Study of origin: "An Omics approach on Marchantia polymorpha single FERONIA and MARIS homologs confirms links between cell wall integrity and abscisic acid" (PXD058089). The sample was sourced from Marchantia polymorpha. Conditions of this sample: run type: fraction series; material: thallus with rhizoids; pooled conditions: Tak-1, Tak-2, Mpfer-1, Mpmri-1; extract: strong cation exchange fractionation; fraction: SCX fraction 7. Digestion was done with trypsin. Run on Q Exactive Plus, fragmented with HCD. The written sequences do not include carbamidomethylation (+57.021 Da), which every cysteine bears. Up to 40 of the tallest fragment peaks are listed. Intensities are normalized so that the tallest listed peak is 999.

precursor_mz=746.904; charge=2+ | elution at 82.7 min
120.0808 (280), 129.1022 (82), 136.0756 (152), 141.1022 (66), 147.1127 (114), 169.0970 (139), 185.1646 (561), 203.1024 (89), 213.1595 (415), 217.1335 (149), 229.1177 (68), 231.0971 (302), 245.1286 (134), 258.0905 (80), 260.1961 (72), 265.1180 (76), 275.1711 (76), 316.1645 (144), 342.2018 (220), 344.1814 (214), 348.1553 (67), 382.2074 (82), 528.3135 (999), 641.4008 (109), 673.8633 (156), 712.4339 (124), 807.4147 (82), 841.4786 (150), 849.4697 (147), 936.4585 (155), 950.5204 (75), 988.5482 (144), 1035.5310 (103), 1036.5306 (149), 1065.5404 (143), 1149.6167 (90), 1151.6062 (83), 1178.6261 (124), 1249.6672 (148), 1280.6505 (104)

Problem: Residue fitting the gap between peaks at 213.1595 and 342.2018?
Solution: The gap comes to 129.0423. The residue that fits is glutamate (E), residue mass 129.0426.

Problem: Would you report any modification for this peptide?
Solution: Modifications to report: none.

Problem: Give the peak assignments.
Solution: 147.1127 y1, 275.1711 y2, 528.3135 y5, 641.4008 y6, 712.4339 y7, 841.4786 y8, 988.5482 y9, 1151.6062 y10, 1280.6505 y11, 213.1595 b2, 342.2018 b3, 129.1022 y1-H2O, 185.1646 a2, 229.1177 internal-VE, 348.1553 internal-FEA, 382.2074 internal-PGVQ, 120.0808 immonium F, 136.0756 immonium Y

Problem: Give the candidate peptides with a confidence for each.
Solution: LVEYFEAIPGVQK
Confidence: 0.99

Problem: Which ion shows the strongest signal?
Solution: Peak m/z 528.3135 -> y5: the last 5 residues (PGVQK), charge 1+.